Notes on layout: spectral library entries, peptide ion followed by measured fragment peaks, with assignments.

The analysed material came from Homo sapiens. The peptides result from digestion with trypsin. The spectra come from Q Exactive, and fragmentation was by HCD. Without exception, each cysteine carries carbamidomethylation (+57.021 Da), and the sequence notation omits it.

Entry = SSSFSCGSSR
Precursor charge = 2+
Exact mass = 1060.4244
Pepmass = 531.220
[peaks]
- 74.061 106
- 84.045 62
- 97.169 88
- 102.055 105
- 110.072 27
- 120.081 255 (immonium F)
- 129.066 167
- 129.103 20
- 133.043 120 (immonium C(cam))
- 140.071 23
- 147.076 363 (a2)
- 150.472 18
- 157.061 138 (b2-H2O)
- 167.220 19
- 175.071 308 (b2)
- 175.119 164 (y1)
- 185.092 46
- 189.102 20
- 196.228 18
- 203.267 19
- 207.113 408 (SF-CO internal)
- 208.980 28
- 216.096 21
- 226.083 153
- 235.107 142 (SF internal)
- 237.124 22
- 244.093 287 (b3-H2O)
- 248.070 28 (SC internal)
- 262.105 32 (b3)
- 262.150 33 (y2)
- 266.288 17
- 272.171 166
- 304.130 29
- 318.128 20 (y6-H2O^2+)
- 327.138 31 (y6^2+)
- 349.184 28 (y3)
- 365.144 23
- 381.747 20
- 391.161 31 (b4-H2O)
- 406.204 251 (y4)
- 409.230 40
- 435.181 176 (y8-H2O^2+)
- 444.189 19 (y8^2+)
- 513.211 22
- 566.236 284 (y5)
- 569.262 84
- 596.229 25
- 653.266 1000 (y6)
- 661.252 22
- 687.397 21
- 697.271 21
- 729.286 93
- 800.337 261 (y7)
- 804.970 24
- 830.343 29
- 869.352 29 (y8-H2O)
- 887.365 311 (y8)
- 912.958 25
END
Match probability: 99%

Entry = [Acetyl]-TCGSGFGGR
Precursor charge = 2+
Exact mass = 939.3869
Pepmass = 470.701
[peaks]
- 68.847 532
- 70.066 442
- 72.081 252
- 74.061 327 (immonium T)
- 84.045 96
- 84.081 72
- 86.097 407
- 97.169 201
- 102.055 56
- 104.053 50
- 105.066 44
- 111.725 42
- 112.087 84 (immonium R-NH3)
- 115.086 72
- 116.017 67
- 116.071 171 (a1)
- 120.081 67 (immonium F)
- 126.055 92
- 127.050 112
- 129.102 86
- 131.418 49
- 133.043 1000 (immonium C(cam))
- 136.075 48
- 136.267 46
- 143.081 107
- 144.065 71 (b1)
- 175.119 309 (y1)
- 195.076 209
- 197.634 46
- 218.058 101
- 232.139 191 (y2)
- 242.057 46
- 249.735 47
- 268.514 210
- 281.641 54 (y6-H2O^2+)
- 286.085 102 (b2-H2O)
- 289.160 359 (y3)
- 305.091 83 (CGS internal)
- 311.970 49
- 386.202 47
- 390.167 238 (y8-H2O^2+)
- 390.660 173 (y8-NH3^2+)
- 399.174 58 (y8^2+)
- 431.505 76
- 436.230 104 (y4)
- 441.844 77
- 461.840 71
- 465.840 92
- 493.252 384 (y5)
- 580.284 385 (y6)
- 619.301 68 (y7-H2O)
- 637.304 855 (y7)
- 689.542 53
END
Match probability: 99%

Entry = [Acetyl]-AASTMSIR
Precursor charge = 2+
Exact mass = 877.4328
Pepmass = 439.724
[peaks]
- 70.066 112
- 72.081 153
- 74.061 148 (immonium T)
- 84.045 137
- 84.081 97
- 85.011 47
- 86.061 378 (a1)
- 86.097 207 (immonium L/I)
- 88.076 36
- 97.171 192
- 104.053 113 (immonium M)
- 113.071 117
- 114.055 773 (b1)
- 115.087 33
- 116.071 37
- 120.081 375
- 129.102 159
- 131.081 161 (AS-CO internal)
- 143.081 42
- 145.097 53
- 157.096 49 (a2)
- 158.092 47 (y1-NH3)
- 159.076 228 (AS internal)
- 161.092 107 (ST-CO internal)
- 171.076 46 (ST-H2O internal)
- 173.092 117
- 173.128 49 (SI-CO internal)
- 175.119 343 (y1)
- 181.036 85
- 185.092 974 (b2)
- 189.087 122 (ST internal)
- 201.123 111 (SI internal)
- 210.025 166
- 242.113 124
- 244.129 138 (a3)
- 254.114 368 (b3-H2O)
- 271.174 44 (y2-NH3)
- 272.123 113 (b3)
- 273.638 42
- 288.202 161 (y2)
- 295.159 372 (y5-H2O^2+)
- 329.670 331
- 337.150 164
- 338.675 67 (y6-H2O^2+)
- 343.669 44
- 355.161 137 (b4-H2O)
- 365.189 42
- 374.192 44 (y7-H2O^2+)
- 375.235 713 (y3)
- 413.208 34
- 430.715 48 (precursor-H2O^2+)
- 506.275 1000 (y4)
- 546.273 45
- 563.299 39
- 590.305 35
- 607.324 886 (y5)
- 658.332 307
- 676.344 35 (y6-H2O)
- 694.355 690 (y6)
- 704.338 116
- 729.369 40
- 730.078 38
- 747.379 44 (y7-H2O)
- 765.390 202 (y7)
END
Match probability: 99%

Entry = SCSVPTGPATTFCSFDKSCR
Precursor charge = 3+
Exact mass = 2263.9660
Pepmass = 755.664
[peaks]
- 157.061 45
- 159.113 33
- 171.112 45 (PT-CO internal)
- 175.119 41 (y1)
- 199.107 40 (PT internal)
- 210.025 150
- 213.033 108
- 220.075 59 (a2)
- 226.082 423
- 238.118 68 (PTG-H2O internal)
- 244.092 274
- 248.070 395 (b2)
- 256.128 46 (PTG internal)
- 309.155 42
- 317.091 766 (b3-H2O)
- 319.088 40
- 327.166 38 (TGPA internal)
- 335.102 302 (b3)
- 335.147 29 (y2)
- 388.164 110
- 396.223 29
- 398.149 30
- 406.174 39 (a4)
- 410.204 33
- 416.159 288 (b4-H2O)
- 422.181 116 (y3)
- 424.221 61 (PTGPA internal)
- 434.167 28 (b4)
- 507.256 63
- 525.266 50 (PTGPAT internal)
- 550.276 331 (y4)
- 608.305 28
- 611.274 42
- 665.302 122 (y5)
- 692.319 61
- 704.801 57 (y11^2+)
- 780.348 29
- 788.847 154 (y13^2+)
- 805.407 40
- 808.348 36 (y14-H2O^2+)
- 812.368 44 (y6)
- 817.357 299 (y14^2+)
- 850.857 38
- 859.377 40
- 863.870 36
- 867.881 131 (y15^2+)
- 872.876 54
- 898.398 44
- 899.404 131 (y7)
- 906.449 30
- 907.404 136 (y16-H2O^2+)
- 916.408 1000 (y16^2+)
- 965.943 41 (y17^2+)
- 1020.491 67
- 1059.433 168 (y8)
- 1149.528 40
- 1206.502 181 (y9)
- 1282.539 64
- 1307.550 205 (y10)
- 1408.599 130 (y11)
- 1479.633 41 (y12)
- 1576.698 56 (y13)
- 1633.710 56 (y14)
- 1634.690 40
END
Match probability: 99%